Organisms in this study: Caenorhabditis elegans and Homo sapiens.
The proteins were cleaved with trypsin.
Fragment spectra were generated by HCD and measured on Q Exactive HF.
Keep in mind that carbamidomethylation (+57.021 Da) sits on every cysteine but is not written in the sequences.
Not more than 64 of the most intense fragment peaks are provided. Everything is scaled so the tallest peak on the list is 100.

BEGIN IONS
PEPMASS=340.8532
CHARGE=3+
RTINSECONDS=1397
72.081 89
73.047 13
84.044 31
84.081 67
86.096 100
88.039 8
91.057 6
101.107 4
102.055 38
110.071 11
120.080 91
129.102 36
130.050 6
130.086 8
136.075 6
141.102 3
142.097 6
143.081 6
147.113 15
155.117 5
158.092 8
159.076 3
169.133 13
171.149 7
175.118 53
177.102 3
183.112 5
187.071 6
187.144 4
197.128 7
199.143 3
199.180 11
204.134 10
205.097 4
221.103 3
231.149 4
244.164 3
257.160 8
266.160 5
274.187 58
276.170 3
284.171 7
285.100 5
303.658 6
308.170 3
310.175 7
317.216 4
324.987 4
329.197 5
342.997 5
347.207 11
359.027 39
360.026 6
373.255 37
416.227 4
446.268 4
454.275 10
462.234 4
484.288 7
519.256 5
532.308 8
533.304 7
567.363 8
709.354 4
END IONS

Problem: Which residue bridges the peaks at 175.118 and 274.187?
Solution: Spacing 99.069 -> valine (V), residue mass 99.068.

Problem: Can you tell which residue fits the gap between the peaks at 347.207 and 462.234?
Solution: The two peaks differ by 115.027; this matches aspartate (D), residue mass 115.027.

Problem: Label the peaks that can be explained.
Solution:
72.081 → immonium V
84.044 → immonium E-H2O
84.081 → immonium K-NH3
88.039 → immonium D
101.107 → a1
102.055 → immonium E
120.080 → immonium F
158.092 → y1-NH3
175.118 → y1
257.160 → y2-NH3
274.187 → y2
276.170 → b2
329.197 → b3-H2O
347.207 → b3
373.255 → y3
462.234 → b4
484.288 → y4-H2O
519.256 → b5

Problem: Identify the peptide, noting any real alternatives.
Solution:
#1 KFADGEVVR - firm, 99%

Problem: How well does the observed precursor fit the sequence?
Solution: Calculated m/z: 340.8539; error: -2.2 ppm.

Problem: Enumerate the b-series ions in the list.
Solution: b2, b3, b4 and b5.

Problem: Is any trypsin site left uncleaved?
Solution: 1, C-terminal to K1.